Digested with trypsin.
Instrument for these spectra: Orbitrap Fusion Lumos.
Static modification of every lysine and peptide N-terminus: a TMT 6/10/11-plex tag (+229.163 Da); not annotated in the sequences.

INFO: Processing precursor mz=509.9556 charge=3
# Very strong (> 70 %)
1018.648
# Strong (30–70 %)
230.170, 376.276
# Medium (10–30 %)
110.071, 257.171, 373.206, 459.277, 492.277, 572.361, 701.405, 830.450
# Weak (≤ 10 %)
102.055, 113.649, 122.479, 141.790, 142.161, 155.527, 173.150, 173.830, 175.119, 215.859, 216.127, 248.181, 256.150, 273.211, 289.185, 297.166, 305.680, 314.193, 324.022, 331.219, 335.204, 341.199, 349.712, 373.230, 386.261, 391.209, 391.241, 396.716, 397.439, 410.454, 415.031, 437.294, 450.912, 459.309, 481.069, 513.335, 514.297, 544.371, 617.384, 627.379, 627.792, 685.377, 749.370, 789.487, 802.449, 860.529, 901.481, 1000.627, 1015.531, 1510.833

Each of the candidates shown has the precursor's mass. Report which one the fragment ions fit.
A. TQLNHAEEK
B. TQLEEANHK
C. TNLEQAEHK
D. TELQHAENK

It is B, TQLEEANHK. How many b and y ions does each candidate match? 4 for A, 13 for B, 5 for C and 3 for D.

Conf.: 0.99
Ions assigned: imm E at 102.055, imm H at 110.071, intact tag at 230.170, y2^2+ at 257.171, y3-NH3^2+ at 305.680, y3^2+ at 314.193, b1 at 331.219, y4-NH3^2+ at 341.199, y4^2+ at 349.712, y1 at 376.276, b2 at 459.277, y2 at 513.335, a3 at 544.371, b3 at 572.361, y3 at 627.379, b4 at 701.405, a5 at 802.449, b5 at 830.450, b6 at 901.481, b7 at 1015.531